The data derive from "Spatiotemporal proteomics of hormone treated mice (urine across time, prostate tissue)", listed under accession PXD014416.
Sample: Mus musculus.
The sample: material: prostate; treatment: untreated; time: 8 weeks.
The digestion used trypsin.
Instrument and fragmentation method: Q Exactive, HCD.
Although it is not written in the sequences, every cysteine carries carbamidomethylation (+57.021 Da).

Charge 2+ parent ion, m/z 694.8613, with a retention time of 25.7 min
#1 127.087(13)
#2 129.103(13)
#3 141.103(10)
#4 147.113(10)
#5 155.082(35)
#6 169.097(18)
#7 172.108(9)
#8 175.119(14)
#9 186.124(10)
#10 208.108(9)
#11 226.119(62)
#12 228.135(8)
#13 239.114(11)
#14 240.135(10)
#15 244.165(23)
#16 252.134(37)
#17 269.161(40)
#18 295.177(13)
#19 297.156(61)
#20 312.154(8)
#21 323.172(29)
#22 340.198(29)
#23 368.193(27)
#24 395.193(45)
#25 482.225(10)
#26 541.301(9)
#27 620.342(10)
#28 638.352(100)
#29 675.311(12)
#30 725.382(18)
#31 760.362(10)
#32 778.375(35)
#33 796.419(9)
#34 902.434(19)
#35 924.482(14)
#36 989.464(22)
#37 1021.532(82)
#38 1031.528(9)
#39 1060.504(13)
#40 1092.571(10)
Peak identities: 147.113 = y1; 244.165 = y2; 541.301 = y5; 638.352 = y6; 725.382 = y7; 796.419 = y8; 924.482 = y10; 1021.532 = y11; 1092.571 = y12; 155.082 = b2; 226.119 = b3; 297.156 = b4; 368.193 = b5; 129.103 = y1-H2O; 620.342 = y6-H2O; 208.108 = b3-H2O; 127.087 = a2; 269.161 = a4; 340.198 = a5; 141.103 = internal PA-CO; 169.097 = internal PA; 240.135 = internal PAA; 395.193 = internal PPAE
Candidate sequences:
- GPAAAPGAASPPAEPK | very strong
Theoretical neutral mass: 1387.7096 Da | Cleavages seen: 11 of 15 | Protein: Ubiquilin-2 (Ubqln2, Q9QZM0) | Protein positions: 16-31 | Species: Mus musculus | Observed mass: 1387.708 Da | Order taken from the database: G1-P2, G7-A8, P12-E14